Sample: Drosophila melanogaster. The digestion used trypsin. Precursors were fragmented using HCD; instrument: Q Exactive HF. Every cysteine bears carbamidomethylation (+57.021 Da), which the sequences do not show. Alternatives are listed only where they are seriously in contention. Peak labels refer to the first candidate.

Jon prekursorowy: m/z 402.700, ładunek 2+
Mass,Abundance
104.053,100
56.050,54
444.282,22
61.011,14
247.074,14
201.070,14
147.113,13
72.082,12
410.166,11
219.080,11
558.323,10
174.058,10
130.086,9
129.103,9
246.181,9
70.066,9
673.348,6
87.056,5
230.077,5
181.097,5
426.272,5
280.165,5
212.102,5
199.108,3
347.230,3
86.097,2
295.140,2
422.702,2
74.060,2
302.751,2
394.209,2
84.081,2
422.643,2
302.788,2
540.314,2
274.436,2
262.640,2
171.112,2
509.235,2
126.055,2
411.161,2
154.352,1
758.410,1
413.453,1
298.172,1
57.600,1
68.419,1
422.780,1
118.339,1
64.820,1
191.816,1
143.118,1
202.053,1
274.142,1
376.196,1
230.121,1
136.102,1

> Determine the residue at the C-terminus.
It is lysine (K).

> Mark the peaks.
147.113 -> y1 +K, 246.181 -> y2 +V, 347.230 -> y3 +T, 444.282 -> y4 +P, 558.323 -> y5 +N, 673.348 -> y6 +D, 247.074 -> b2 +MD, 129.103 -> y1-H2O, 130.086 -> y1-NH3, 426.272 -> y4-H2O, 540.314 -> y5-H2O, 219.080 -> a2, 171.112 -> internal-PT-CO, 181.097 -> internal-PT-H2O, 199.108 -> internal-PT, 212.102 -> internal-NP, 230.077 -> internal-DN, 70.066 -> imm. P, 72.082 -> imm. V, 74.060 -> imm. T, 84.081 -> imm. K-NH3, 87.056 -> imm. N, 104.053 -> imm. M

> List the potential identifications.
{"MDNPTVK": 0.99}

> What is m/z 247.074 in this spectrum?
The peak at m/z 247.074 comes from b2, that is, the first 2 residues (MD), charge 1+.

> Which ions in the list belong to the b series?
b2.

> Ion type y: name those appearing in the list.
y1, y2, y3, y4, y5 and y6.

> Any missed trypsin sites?
None.